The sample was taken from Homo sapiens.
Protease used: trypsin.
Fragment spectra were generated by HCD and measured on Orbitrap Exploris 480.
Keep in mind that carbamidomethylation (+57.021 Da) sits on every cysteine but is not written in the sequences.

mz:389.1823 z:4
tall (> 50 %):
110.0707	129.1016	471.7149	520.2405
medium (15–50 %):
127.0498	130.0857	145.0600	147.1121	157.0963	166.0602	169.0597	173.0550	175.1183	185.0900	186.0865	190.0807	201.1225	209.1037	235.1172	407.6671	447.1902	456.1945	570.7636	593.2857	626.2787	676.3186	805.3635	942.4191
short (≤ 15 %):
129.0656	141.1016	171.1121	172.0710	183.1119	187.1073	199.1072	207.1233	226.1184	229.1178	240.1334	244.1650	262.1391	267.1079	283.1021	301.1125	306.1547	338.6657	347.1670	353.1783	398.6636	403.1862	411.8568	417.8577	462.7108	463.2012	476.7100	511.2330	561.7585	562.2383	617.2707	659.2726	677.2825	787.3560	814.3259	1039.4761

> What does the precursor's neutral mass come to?
1552.700 Da, the result of (m/z minus 1.00728) times 4.

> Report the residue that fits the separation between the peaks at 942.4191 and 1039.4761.
They sit 97.0570 apart, and that matches proline (P) (residue mass 97.0528).

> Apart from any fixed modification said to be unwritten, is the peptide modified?
No, none.

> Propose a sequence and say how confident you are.
LDGQTPHEEREDK
Confidence: confident
Other possibilities: -

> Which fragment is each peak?
- 110.0707: H immonium
- 129.1016: y1-H2O
- 130.0857: y1-NH3
- 145.0600: DG-CO internal
- 147.1121: y1
- 171.1121: TP-CO internal
- 173.0550: DG internal
- 186.0865: GQ internal
- 199.1072: TP internal
- 201.1225: a2
- 207.1233: PH-CO internal
- 229.1178: b2
- 235.1172: PH internal
- 262.1391: y2
- 267.1079: HE internal
- 301.1125: DGQ internal
- 338.6657: y5++
- 347.1670: y8+++
- 403.1862: y6++
- 462.7108: y7-H2O++
- 463.2012: y7-NH3++
- 471.7149: y7++
- 511.2330: y8-H2O++
- 520.2405: y8++
- 561.7585: y9-H2O++
- 570.7636: y9++
- 626.2787: y10-NH3++
- 676.3186: y5
- 787.3560: y6-H2O
- 805.3635: y6
- 942.4191: y7
- 1039.4761: y8